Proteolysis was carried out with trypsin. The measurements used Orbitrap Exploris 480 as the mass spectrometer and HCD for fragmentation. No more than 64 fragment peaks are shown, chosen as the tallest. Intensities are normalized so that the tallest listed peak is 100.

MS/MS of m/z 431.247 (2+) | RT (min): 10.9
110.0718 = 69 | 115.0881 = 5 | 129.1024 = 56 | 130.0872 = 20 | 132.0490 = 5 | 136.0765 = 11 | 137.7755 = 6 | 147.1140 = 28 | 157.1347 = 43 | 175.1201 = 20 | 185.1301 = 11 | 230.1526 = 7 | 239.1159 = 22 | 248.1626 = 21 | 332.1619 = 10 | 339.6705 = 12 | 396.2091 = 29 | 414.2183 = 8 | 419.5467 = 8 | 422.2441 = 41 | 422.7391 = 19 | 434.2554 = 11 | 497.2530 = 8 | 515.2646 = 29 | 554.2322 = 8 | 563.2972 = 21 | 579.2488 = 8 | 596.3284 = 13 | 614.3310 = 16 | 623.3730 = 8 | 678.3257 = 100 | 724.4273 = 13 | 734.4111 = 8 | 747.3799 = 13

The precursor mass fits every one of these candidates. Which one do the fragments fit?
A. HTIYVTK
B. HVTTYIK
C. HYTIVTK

Candidate A. Matched ions (b and y): 7 for A, 2 for B and 5 for C.

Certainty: confident
Peak labels: {"147.1140": "y1", "248.1626": "y2", "623.3730": "y5", "724.4273": "y6", "239.1159": "b2", "515.2646": "b4", "614.3310": "b5", "129.1024": "y1-H2O", "130.0872": "y1-NH3", "230.1526": "y2-H2O", "497.2530": "b4-H2O", "596.3284": "b5-H2O", "422.2441": "p-H2O(2+)", "422.7391": "p-NH3(2+)", "110.0718": "Imm-H", "136.0765": "Imm-Y"}